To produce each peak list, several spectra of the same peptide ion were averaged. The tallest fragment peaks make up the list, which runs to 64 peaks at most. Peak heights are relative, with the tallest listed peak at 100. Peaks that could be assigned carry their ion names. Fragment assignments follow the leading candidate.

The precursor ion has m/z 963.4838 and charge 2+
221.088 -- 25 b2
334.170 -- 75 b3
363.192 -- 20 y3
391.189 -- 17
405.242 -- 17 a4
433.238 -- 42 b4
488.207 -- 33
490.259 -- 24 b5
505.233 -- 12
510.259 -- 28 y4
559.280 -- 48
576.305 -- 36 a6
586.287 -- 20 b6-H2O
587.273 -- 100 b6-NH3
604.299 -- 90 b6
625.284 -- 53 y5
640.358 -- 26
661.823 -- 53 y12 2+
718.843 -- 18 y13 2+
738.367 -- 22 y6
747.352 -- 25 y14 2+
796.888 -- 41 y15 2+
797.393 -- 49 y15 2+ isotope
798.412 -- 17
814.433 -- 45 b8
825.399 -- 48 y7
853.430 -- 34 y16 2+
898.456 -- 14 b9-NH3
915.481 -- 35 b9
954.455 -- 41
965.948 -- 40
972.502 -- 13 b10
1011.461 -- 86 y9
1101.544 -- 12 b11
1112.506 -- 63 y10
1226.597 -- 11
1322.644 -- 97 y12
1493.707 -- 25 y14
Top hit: GYLVGNPITGESIDFTSR
Confidence: 99%
Next best: -
Elemental formula: C85H132N22O29
Explained intensity: 83%
Bond coverage: 13 of 17
Residues whose order the peaks leave open: G1-Y2, P7-I8, T16-R18

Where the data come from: The sample originates from Zea mays. Fragmentation used: CID.